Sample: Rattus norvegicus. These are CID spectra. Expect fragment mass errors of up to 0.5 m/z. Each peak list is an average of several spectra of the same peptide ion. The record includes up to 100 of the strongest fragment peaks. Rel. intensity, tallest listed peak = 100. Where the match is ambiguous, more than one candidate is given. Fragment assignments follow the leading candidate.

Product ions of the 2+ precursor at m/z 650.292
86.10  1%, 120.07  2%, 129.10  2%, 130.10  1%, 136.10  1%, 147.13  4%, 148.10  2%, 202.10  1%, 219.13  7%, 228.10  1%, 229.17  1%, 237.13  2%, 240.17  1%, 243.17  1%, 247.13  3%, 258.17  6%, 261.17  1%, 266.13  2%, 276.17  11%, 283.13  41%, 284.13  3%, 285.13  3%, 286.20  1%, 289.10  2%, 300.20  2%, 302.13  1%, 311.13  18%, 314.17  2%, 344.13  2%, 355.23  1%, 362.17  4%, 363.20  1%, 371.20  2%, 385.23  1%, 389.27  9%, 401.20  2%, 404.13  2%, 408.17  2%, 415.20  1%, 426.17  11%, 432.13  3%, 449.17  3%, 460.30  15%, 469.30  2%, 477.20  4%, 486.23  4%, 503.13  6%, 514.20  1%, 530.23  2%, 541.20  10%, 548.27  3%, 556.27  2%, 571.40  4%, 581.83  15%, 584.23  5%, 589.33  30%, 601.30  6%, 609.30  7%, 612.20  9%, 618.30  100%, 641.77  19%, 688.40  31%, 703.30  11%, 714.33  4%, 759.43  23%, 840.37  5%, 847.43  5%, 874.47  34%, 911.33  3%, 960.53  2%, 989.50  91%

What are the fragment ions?
989.50 (y9) | 283.13 (a2) | 874.47 (y8) | 688.40 (y6) | 589.33 (y5) | 759.43 (y7) | 311.13 (b2) | 460.30 (y4) | 426.17 (b3) | 276.17 (y2) | 541.20 (b4) | 389.27 (y3) | 612.20 (b5) | 258.17 (y2-H2O) | 584.23 (a5) | 840.37 (b7) | 571.40 (y5-H2O) | 147.13 (y1) | 911.33 (b8) | 408.17 (b3-H2O)

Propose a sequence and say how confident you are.
M[Oxidation]YDDAVEAIEK
Estimated confidence: high

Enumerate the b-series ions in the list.
b2, b3, b4, b5, b7 and b8.

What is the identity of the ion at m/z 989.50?
m/z 989.50 corresponds to y9, i.e. the last 9 residues (DDAVEAIEK), charge 1+.

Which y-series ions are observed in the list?
y1, y2, y3, y4, y5, y6, y7, y8 and y9.